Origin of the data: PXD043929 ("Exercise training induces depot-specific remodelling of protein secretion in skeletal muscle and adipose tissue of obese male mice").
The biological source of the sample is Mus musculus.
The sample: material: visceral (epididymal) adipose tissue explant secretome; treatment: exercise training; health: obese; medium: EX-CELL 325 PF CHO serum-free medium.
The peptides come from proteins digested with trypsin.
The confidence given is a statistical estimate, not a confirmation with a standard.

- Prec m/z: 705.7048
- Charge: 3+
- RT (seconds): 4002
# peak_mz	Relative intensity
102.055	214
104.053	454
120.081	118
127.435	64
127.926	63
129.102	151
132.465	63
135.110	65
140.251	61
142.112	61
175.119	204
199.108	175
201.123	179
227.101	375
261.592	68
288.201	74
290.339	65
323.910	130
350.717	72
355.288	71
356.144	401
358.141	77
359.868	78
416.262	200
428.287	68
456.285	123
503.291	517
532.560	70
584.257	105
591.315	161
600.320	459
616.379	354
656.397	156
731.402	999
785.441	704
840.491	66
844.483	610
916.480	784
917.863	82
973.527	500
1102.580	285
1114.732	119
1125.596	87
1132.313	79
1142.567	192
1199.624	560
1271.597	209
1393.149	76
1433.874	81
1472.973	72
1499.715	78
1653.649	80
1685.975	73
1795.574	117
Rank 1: KLDVSIEMPEELDISQLR, 99%
Mods: none | Chemical formula: C91H155N23O32S | Mass error: -0.2 ppm | Matched intensity: 81% | Cleavages seen: 13 of 17 | Species: Mus musculus | Stretches of unproven order: K1-V4, S5-I6
Interpreted peaks: 175.119 [y(1)+]; 288.201 [y(2)+]; 416.262 [y(3)+]; 503.291 [y(4)+]; 616.379 [y(5)+]; 731.402 [y(6)+]; 844.483 [y(7)+]; 973.527 [y(8)+]; 1102.580 [y(9)+]; 1199.624 [y(10)+]; 600.320 [y(10)++]; 456.285 [b(4)+]; 656.397 [b(6)+]; 785.441 [b(7)+]; 916.480 [b(8)+]; 1142.567 [b(10)+]; 1271.597 [b(11)+]; 1499.715 [b(13)+]; 591.315 [y(10)-H2O++]; 428.287 [a(4)+]; 199.108 [internal PE-CO]; 201.123 [internal SI]; 227.101 [internal PE]; 356.144 [internal PEE]; 358.141 [internal EMP]; 584.257 [internal PEELD]; 102.055 [imm(E)]; 104.053 [imm(M)]